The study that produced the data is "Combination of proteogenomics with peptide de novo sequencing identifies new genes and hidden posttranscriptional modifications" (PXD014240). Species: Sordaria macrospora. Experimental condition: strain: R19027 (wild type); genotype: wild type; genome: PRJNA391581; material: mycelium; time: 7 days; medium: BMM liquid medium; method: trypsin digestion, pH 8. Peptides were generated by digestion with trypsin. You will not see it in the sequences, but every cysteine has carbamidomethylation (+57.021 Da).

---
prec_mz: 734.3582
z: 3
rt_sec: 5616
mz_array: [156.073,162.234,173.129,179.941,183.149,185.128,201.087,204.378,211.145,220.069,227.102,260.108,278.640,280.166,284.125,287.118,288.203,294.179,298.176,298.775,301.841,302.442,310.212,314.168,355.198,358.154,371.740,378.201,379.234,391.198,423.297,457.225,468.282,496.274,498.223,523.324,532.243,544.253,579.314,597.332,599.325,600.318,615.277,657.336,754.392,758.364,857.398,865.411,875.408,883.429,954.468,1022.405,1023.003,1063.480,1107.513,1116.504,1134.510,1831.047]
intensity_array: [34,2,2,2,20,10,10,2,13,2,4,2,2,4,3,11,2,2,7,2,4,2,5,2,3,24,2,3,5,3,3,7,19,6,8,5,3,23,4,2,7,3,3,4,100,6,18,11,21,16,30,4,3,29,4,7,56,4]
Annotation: 754.39 [y7]; 1134.51 [b11]; 954.47 [y9]; 1063.48 [b10]; 358.15 [y3]; 544.25 [y5]; 875.41 [b8]; 183.15 [a2]; 468.28 [a5]; 857.40 [b8-H2O]; 883.43 [y8]; 211.15 [b2]; 287.12 [y2]; 865.41 [y8-H2O]; 201.09 [int. AE]; 185.13 [int. AL]; 298.18 [int. PLS]; 457.23 [y4]; 1116.50 [b11-H2O]; 496.27 [b5]; 657.34 [y6]; 280.17 [int. PLS-H2O]; 227.10 [int. PE]; 284.13 [int. PEG]; 314.17 [int. LAE]; 260.11 [int. MGA]
Top candidate: LPEGVDYTMGALAEPLSVAMH
Certainty: 0.99
Elemental formula: C97H153N23O31S2; Mass error: -0.8 ppm; Share of listed intensity explained: 77%; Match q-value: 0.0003; Protein match: Enoyl reductase (ER) domain-containing protein (SMACR_06812, A0A8S8ZI93); Residues: 152-172; Neutral mass: 2200.053 Da; Peptide ends: one end was not made by the enzyme